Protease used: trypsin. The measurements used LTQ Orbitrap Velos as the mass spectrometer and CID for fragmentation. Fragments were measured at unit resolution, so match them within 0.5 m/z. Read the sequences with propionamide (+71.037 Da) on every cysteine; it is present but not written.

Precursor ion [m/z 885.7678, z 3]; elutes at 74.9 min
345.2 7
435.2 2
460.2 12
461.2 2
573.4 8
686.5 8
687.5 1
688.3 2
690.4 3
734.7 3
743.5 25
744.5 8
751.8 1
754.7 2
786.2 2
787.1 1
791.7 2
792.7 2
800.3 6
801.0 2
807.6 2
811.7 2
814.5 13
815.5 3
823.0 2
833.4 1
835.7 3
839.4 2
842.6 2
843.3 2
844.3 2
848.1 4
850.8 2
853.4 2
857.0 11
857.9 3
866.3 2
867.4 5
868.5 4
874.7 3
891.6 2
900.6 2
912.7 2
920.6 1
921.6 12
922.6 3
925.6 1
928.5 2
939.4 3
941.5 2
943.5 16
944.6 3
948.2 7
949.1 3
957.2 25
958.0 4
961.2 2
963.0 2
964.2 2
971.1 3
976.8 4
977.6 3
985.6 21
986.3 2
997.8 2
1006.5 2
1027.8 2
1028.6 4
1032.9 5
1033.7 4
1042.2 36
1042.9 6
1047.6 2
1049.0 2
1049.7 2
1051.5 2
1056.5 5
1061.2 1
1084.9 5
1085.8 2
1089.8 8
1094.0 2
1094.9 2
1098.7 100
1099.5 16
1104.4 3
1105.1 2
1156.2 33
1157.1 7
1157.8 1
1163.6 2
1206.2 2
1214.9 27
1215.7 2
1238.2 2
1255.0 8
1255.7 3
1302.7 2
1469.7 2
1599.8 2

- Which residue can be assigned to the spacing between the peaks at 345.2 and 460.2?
  Gap 115.0: aspartate (D), residue mass 115.0.

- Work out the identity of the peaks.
    345.2 y3
  460.2 y4
  461.2 y4 13C
  573.4 y5
  686.5 y6
  687.5 y6 13C
  743.5 y7
  744.5 y7 13C
  814.5 y8
  815.5 y8 13C
  857.0 b15++
  921.6 b16++
  943.5 y9
  944.6 y9 13C
  957.2 b17++
  985.6 b18++
  997.8 y18++
  1042.2 b19++
  1056.5 y10
  1089.8 b20-H2O++
  1098.7 b20++
  1156.2 b21++
  1214.9 y22++
  1302.7 y12

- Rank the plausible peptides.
  1. NIGYDVSDDKFVDMLEAGIIDPTK, 99%

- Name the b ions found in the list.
  b15, b16, b17, b18, b19, b20 and b21.

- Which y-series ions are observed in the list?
  y3, y4, y5, y6, y7, y8, y9, y10, y12, y18 and y22.